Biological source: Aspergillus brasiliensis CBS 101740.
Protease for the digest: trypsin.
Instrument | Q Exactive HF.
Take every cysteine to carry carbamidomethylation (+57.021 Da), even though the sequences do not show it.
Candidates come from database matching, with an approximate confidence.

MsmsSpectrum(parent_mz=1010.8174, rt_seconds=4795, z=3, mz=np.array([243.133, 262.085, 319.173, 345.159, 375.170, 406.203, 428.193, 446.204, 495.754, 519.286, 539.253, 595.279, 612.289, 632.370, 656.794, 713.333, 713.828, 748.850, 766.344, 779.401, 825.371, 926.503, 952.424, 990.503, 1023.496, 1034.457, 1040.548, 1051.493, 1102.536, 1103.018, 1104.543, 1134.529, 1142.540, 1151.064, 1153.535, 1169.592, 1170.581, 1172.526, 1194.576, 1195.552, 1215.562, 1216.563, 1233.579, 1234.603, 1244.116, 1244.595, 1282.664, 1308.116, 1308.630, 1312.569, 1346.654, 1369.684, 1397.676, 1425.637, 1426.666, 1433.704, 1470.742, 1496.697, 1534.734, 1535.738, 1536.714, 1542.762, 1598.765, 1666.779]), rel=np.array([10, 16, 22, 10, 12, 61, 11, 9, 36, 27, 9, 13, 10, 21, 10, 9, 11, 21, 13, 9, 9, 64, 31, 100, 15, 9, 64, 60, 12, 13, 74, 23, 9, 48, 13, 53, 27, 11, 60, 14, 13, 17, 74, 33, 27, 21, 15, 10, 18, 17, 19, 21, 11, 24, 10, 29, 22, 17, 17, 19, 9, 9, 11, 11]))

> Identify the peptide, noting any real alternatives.
GTLEGHNGWVTCLATSLENPNM[+15.9949]LLSGSR (prob. 0.99)

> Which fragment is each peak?
243.133 [int. LE]; 262.085 [int. TC]; 319.173 [y3]; 345.159 [int. CLA]; 375.170 [int. TCL]; 406.203 [y4]; 446.204 [int. TCLA]; 495.754 [y9²⁺]; 519.286 [y5]; 595.279 [b6]; 632.370 [y6]; 656.794 [b12²⁺]; 713.333 [b13²⁺]; 713.828 [b13²⁺+i]; 748.850 [b14²⁺]; 766.344 [b8]; 779.401 [y7]; 926.503 [y9-CH4SO]; 952.424 [b9]; 990.503 [y9]; 1023.496 [a10]; 1034.457 [b10-NH3]; 1040.548 [y10-CH4SO]; 1051.493 [b10]; 1104.543 [y10]; 1134.529 [b11-H2O]; 1169.592 [y11-CH4SO]; 1215.562 [y11-H2O]; 1216.563 [y11-NH3]; 1233.579 [y11]; 1282.664 [y12-CH4SO]; 1312.569 [b12]; 1346.654 [y12]; 1425.637 [b13]; 1433.704 [y13]; 1470.742 [y14-CH4SO]; 1496.697 [b14]; 1534.734 [y14]; 1535.738 [y14+i]; 1666.779 [b16-H2O]

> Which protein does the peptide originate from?
Uncharacterized protein (ASPBRDRAFT_39823, A0A1L9USF9), residues 9 to 36.

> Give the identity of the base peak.
That's y9 at m/z 990.503, in other words the last 9 residues (PNMLLSGSR), charge 1+.

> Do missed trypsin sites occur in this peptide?
There are none.